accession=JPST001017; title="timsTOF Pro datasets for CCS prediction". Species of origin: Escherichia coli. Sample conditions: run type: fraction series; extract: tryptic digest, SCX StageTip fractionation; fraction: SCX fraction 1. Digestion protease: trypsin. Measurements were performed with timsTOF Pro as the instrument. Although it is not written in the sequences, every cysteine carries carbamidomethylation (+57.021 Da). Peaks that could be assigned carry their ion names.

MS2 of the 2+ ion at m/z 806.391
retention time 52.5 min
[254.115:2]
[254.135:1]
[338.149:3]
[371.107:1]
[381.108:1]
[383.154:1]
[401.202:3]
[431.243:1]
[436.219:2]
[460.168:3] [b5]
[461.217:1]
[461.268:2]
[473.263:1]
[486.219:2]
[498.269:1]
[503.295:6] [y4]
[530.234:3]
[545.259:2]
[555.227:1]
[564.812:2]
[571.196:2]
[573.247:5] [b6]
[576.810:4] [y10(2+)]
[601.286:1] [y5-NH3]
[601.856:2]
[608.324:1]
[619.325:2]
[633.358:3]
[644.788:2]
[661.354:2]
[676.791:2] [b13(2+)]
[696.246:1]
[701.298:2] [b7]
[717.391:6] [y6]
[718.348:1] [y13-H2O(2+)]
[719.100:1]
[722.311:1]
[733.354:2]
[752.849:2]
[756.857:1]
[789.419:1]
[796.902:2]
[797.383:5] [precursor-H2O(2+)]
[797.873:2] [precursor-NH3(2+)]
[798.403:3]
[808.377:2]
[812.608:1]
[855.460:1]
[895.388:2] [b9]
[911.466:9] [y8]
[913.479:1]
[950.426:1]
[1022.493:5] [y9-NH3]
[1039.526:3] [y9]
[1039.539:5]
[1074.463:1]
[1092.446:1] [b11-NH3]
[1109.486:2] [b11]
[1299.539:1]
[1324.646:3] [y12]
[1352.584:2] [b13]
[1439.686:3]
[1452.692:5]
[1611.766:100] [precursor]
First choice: ASEGDIQGHVDGWIK (99%)
Calculated monoisotopic mass: 1610.7689 Da | Matched intensity: 67% | Bond coverage: 7 of 14 | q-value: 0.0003 | Stretches of unproven order: A1-E3, G4-D5, G8-H9, V10-D11, G12-W13, I14-K15